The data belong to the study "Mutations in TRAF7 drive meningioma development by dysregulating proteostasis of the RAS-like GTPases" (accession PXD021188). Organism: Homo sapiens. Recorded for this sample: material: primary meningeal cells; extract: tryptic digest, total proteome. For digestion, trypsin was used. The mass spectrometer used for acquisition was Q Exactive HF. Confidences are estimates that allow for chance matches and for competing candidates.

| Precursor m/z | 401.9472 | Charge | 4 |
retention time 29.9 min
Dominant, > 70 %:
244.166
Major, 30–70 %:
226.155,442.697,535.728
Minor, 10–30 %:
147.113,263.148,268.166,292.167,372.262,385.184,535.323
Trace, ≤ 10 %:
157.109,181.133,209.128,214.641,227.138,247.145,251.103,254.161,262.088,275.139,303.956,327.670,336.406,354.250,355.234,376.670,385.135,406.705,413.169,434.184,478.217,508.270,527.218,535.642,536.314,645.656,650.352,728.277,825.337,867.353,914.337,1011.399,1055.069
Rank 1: RPRDEDDADYKPK
Confidence: confident
Mods: none
Calculated monoisotopic mass: 1603.7590 Da
Share of listed intensity explained: 86%
Bonds covered: 10 of 12
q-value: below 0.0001
Organism: Homo sapiens
Observed mass: 1603.760 Da
Residues the ladder does not order: R1-P2, R3-D4
Labelled peaks: y2 (244.17), b7++ (442.70), y2-H2O (226.16), b9++ (535.73), y3 (372.26), y1 (147.11), b6++ (385.18), y4++ (268.17), b4++ (263.15), y4 (535.32), internal-YK (292.17), b8++ (478.22), b2 (254.16), b7-NH3++ (434.18), b9-NH3++ (527.22), y5 (650.35), b7-NH3 (867.35), y2-NH3 (227.14), b5++ (327.67), y3-H2O (354.25), y3-NH3 (355.23), b6-NH3++ (376.67)